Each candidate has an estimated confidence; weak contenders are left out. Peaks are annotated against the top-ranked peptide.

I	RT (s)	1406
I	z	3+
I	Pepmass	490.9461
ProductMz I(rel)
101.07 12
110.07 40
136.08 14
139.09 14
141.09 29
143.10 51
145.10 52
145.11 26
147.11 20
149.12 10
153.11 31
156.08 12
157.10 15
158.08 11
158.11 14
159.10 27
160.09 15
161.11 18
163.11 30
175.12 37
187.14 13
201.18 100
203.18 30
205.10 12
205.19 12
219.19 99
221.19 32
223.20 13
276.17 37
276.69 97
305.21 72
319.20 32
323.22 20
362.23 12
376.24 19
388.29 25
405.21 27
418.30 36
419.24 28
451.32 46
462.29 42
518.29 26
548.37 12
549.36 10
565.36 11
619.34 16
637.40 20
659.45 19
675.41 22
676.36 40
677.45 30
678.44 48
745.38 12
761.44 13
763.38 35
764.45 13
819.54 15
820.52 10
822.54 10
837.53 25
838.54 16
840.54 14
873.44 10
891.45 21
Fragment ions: 175.12 [y1 +R] | 276.17 [y2 +T] | 405.21 [y3 +E] | 518.29 [y4 +I] | 619.34 [y5 +T] | 676.36 [y6 +G] | 891.45 [y9 +GAS] | 637.40 [b3 +K[iTRAQ8plex]FG] | 319.20 [b3(2+)] | 745.38 [y7-H2O] | 873.44 [y9-H2O]
Best hit: K[iTRAQ8plex]FGASGTIETR
Match confidence: 85%
Next best: [iTRAQ8plex]-KFGASGTIETR, probability 10%
The doubt is over which residue is modified.
Modified residues: an iTRAQ 8-plex tag on K1; Chemical formula: C57[13C]7H107N18[15N]O20; Calculated monoisotopic mass: 1469.8145 Da; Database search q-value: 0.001; From protein: Innexin (inx, A0A423U120)

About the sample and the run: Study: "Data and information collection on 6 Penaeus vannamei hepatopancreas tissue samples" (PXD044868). Species: Penaeus vannamei. Experimental condition: material: hepatopancreas; treatment: white spot syndrome virus infection; time: 12 h post infection. For digestion, trypsin was used. These spectra were measured on Q Exactive HF.